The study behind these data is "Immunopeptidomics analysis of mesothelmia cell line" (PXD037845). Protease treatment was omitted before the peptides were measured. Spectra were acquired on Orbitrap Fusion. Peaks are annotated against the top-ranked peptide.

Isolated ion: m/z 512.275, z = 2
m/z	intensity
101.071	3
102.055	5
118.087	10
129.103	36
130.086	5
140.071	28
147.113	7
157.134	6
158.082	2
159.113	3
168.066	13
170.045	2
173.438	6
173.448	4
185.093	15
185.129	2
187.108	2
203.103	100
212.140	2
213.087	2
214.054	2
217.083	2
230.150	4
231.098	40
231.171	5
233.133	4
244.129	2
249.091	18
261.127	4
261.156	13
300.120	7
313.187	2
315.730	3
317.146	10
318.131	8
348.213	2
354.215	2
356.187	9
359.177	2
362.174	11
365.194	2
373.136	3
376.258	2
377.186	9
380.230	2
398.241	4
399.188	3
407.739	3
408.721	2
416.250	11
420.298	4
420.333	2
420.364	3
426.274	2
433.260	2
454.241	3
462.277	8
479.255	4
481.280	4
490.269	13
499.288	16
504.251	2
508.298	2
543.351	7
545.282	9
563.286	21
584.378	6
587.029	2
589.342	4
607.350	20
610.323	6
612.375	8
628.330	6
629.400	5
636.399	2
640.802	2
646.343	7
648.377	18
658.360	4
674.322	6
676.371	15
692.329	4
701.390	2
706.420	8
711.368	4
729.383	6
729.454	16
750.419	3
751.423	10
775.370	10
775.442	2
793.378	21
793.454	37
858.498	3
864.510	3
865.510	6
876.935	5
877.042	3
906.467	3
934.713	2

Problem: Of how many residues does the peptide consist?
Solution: The peptide is 9 residues long.

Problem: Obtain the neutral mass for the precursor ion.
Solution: 1022.535 Da, i.e. (m/z − 1.00728) × 2.

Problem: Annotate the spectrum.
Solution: 118.087: y(1) +V | 231.171: y(2) +I | 479.255: y(4) +TM(+15.99) | 607.350: y(5) +K | 706.420: y(6) +V | 793.454: y(7) +S | 231.098: b(2) +TE | 318.131: b(3) +S | 646.343: b(6) +VKT | 793.378: b(7) +M(+15.99) | 906.467: b(8) +I | 543.351: y(5)-CH4SO | 589.342: y(5)-H2O | 729.454: y(7)-CH4SO | 775.442: y(7)-H2O | 858.498: y(8)-CH4SO | 213.087: b(2)-H2O | 300.120: b(3)-H2O | 399.188: b(4)-H2O | 628.330: b(6)-H2O | 729.383: b(7)-CH4SO | 775.370: b(7)-H2O | 203.103: a(2) | 359.177: int. KTM(+15.99)-H2O | 362.174: int. TM(+15.99)I | 377.186: int. KTM(+15.99) | 416.250: int. SVKT | 490.269: int. KTM(+15.99)I | 102.055: Imm-E

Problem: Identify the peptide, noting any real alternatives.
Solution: TESVKTM(+15.99)IV (near certain, 99%)

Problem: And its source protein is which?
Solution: Mitogen-activated protein kinase kinase kinase kinase 4 (MAP4K4, O95819), residues 809 to 817.

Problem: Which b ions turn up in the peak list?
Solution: b2, b3, b6, b7 and b8.

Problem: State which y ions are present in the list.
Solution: y1, y2, y4, y5, y6 and y7.

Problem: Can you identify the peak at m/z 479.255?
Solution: Peak at m/z 479.255, assigned y(4): the last 4 residues (TMIV), charge 1+.